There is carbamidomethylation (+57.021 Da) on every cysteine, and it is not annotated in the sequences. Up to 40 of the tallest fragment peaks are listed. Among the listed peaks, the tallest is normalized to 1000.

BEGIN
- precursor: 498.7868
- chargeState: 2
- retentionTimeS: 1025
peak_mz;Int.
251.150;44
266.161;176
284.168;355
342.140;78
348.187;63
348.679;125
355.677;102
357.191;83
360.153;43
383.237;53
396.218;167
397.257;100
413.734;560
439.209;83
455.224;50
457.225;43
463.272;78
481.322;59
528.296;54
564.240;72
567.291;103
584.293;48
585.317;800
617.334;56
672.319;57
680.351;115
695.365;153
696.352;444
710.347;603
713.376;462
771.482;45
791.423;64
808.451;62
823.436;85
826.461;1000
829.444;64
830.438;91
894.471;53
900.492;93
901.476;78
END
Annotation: 397.26 is y3; 528.30 is y4; 585.32 is y5; 713.38 is y6; 357.19 is y6^2+; 826.46 is y7; 413.73 is y7^2+; 463.27 is y8^2+; 266.16 is y2-H2O; 696.35 is y6-NH3; 348.68 is y6-NH3^2+; 251.15 is int. LH; 439.21 is int. GMLH
Best match: AVLQGMLHK
How sure: 0.99
Close rivals: none in contention
Mods: none | Precursor error: +0.4 ppm | Cleavages seen: 6 of 8 | Source protein: Serine/threonine kinase family protein (MXAN_4371, Q1D479) | Neutral mass: 995.559 Da | Order not shown by the fragments: L7-K9

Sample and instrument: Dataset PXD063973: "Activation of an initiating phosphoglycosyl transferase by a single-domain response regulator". Organism: Myxococcus xanthus DK 1622. The sample: strain: DK1622 background; material: cells. Enzyme: trypsin. The mass spectrometer used was Orbitrap Exploris 480, with HCD as the fragmentation method.